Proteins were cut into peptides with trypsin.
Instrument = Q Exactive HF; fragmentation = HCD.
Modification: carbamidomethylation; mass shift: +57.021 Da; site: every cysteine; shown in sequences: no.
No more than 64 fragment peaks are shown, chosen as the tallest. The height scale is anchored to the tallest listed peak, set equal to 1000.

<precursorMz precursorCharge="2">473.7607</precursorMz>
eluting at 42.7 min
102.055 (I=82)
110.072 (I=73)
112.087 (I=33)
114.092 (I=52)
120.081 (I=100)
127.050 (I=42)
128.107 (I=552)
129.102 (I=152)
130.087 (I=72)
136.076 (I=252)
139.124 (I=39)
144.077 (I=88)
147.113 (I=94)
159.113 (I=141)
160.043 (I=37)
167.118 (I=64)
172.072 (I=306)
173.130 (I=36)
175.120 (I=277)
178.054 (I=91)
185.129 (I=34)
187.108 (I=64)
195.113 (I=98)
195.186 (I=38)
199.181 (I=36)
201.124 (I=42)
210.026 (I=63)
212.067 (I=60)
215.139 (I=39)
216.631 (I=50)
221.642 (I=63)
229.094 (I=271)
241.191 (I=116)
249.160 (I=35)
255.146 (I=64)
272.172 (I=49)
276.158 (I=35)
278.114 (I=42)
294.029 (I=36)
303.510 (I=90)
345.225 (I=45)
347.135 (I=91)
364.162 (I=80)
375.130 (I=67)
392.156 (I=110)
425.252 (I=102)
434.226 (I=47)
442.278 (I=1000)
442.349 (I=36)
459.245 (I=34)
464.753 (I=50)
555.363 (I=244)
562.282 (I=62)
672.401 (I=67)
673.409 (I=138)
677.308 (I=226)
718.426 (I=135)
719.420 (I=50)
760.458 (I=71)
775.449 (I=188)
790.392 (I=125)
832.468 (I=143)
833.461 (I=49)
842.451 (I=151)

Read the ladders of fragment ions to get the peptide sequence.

From precursor m/z 473.7607 and charge 2+, the neutral mass comes to 945.507 Da.

The y ions, taken from the C-terminus, build up from water plus a proton (19.018):
y1 175.120: +156.102 = R
y3 345.225: +170.105 = a gap consistent with A + V, or G + L/I
y4 442.278: +97.053 = P
y5 555.363: +113.085 = L/I
y6 718.426: +163.063 = Y
y7 775.449: +57.023 = G
y8 832.468: +57.019 = G
Remainder from the last y ion to MH+: 114.05 = N

b-ion ladder, read starting at the N-terminus, from a single proton (1.007):
b2 172.072: +171.065 = a gap consistent with G + N
b3 229.094: +57.022 = G
b4 392.156: +163.062 = Y

Sequence with mass gaps: NGGYLP[gap 170.105]R. Any L could be I.

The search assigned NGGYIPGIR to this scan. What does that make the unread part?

GI accounts for the 170.105 gap (calc. 170.106).
Calculated mass 945.503 Da; observed 945.507 Da.

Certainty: 99%
What each peak is: imm. R-NH3 = 112.09 | imm. Y = 136.08 | a2 = 144.08 | b2 = 172.07 | y1 = 175.12 | b3-NH3 = 212.07 | y4(2+) = 221.64 | b3 = 229.09 | internal GGY = 278.11 | y3 = 345.23 | a4 = 364.16 | b4-NH3 = 375.13 | b4 = 392.16 | y4-NH3 = 425.25 | y4 = 442.28 | precursor-H2O(2+) = 464.75 | y5 = 555.36 | y6 = 718.43 | y7 = 775.45 | y8 = 832.47